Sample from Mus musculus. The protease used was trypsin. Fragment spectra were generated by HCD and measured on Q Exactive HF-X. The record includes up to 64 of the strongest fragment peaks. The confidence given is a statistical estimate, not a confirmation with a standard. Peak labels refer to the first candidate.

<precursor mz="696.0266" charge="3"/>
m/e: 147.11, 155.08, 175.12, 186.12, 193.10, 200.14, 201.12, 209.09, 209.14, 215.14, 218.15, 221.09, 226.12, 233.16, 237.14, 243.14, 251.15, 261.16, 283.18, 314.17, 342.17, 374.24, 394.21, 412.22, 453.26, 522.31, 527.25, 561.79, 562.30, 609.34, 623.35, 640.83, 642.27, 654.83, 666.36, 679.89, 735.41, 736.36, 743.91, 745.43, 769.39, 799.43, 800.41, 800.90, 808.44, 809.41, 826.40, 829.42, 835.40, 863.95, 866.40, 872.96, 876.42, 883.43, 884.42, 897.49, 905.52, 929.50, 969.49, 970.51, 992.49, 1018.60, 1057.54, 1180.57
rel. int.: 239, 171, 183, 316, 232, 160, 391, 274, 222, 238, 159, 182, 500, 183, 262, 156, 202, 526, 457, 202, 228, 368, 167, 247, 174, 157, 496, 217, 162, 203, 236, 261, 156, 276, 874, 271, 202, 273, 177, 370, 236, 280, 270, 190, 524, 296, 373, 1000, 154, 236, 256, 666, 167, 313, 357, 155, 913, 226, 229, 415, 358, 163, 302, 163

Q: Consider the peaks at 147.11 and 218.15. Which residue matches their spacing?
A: Difference 71.04, in line with alanine (A) (residue mass 71.04).

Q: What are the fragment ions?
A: 147.11 [y1 +K], 218.15 [y2 +A], 522.31 [y9++], 623.35 [y11++ +SD], 679.89 [y12++ +L], 743.91 [y13++ +Q], 808.44 [y14++ +E], 872.96 [y15++ +E], 929.50 [y16++ +L], 342.17 [b3 +[+42.0106]-ADL], 200.14 [y2-H2O], 201.12 [y2-NH3], 735.41 [y13-NH3++], 799.43 [y14-H2O++], 863.95 [y15-H2O++], 314.17 [a3]

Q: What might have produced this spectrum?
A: [+42.0106]-ADLEEQLSDEEKVRIAAK [0.99]